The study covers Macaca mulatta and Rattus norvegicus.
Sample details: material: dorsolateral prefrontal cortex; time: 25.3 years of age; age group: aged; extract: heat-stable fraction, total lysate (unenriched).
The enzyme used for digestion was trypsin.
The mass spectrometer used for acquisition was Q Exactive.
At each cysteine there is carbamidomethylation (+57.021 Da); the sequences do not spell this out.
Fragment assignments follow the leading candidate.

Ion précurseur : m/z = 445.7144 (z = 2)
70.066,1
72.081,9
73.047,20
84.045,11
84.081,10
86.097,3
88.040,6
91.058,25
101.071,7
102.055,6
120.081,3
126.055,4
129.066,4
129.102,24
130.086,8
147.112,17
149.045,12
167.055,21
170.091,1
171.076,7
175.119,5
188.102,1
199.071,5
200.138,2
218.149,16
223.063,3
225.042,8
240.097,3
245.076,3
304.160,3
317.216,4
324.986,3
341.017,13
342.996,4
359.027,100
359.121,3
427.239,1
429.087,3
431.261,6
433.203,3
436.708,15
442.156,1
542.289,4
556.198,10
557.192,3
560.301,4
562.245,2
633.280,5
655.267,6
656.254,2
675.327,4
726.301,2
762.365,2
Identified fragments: [(147.112, "y1"), (218.149, "y2"), (317.216, "y3"), (431.261, "y4"), (560.301, "y5"), (675.327, "y6"), (762.365, "y7"), (129.102, "y1-H2O"), (130.086, "y1-NH3"), (200.138, "y2-H2O"), (542.289, "y5-H2O"), (199.071, "b2-NH3"), (442.156, "b4-H2O"), (556.198, "b5-H2O"), (655.267, "b6-H2O"), (656.254, "b6-NH3"), (726.301, "b7-H2O"), (101.071, "a1"), (188.102, "a2"), (436.708, "precursor-H2O++"), (359.121, "int. DEN"), (72.081, "immonium V"), (84.045, "immonium E-H2O"), (84.081, "immonium K-NH3"), (88.040, "immonium D"), (102.055, "immonium E")]
Best candidate: QSDENVAK
Certainty: 0.99
Calculated monoisotopic mass: 889.4141 Da
Mass error: +0.1 ppm
Intensity explained: 41%
Bonds covered: 7 of 7
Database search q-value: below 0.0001